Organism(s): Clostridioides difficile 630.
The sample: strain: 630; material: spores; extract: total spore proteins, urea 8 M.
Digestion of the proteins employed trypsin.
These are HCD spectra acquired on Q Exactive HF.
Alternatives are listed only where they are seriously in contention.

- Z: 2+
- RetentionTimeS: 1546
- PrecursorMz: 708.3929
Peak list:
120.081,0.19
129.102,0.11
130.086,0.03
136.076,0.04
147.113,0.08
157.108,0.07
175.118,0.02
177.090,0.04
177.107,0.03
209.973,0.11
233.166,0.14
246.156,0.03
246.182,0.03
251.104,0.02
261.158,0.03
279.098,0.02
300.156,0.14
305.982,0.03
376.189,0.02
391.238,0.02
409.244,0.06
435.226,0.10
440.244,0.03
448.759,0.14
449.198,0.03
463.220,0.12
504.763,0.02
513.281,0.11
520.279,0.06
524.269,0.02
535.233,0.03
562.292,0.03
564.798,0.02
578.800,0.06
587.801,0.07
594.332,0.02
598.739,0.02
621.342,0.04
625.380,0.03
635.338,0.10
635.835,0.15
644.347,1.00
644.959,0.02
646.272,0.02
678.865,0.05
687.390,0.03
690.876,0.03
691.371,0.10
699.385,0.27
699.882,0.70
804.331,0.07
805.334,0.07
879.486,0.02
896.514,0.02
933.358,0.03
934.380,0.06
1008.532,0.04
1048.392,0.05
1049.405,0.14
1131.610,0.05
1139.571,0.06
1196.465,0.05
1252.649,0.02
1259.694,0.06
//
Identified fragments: 147.11 (y1), 391.24 (y3), 520.28 (y4), 1131.61 (y9), 1259.69 (y10), 625.38 (b5), 896.51 (b7), 448.76 (b7(2+)), 513.28 (b8(2+)), 578.80 (b9(2+)), 635.34 (b10(2+)), 129.10 (y1-H2O), 130.09 (y1-NH3), 621.34 (y10-H2O(2+)), 879.49 (b7-NH3), 440.24 (b7-NH3(2+)), 1008.53 (b8-NH3), 504.76 (b8-NH3(2+)), 1139.57 (b9-NH3), 1252.65 (b10-NH3), 699.39 (precursor-H2O(2+)), 699.88 (precursor-NH3(2+)), 635.84 (b10(2+) isotope)
Best candidate: RQQIVRDEMLK
Certainty: 99%
Modifications: none
Theoretical neutral mass: 1414.7715 Da
Share of listed intensity explained: 41%
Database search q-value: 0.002
Protein: Translation initiation factor IF-2 (infB, Q18BH4)
Precursor neutral mass: 1414.771 Da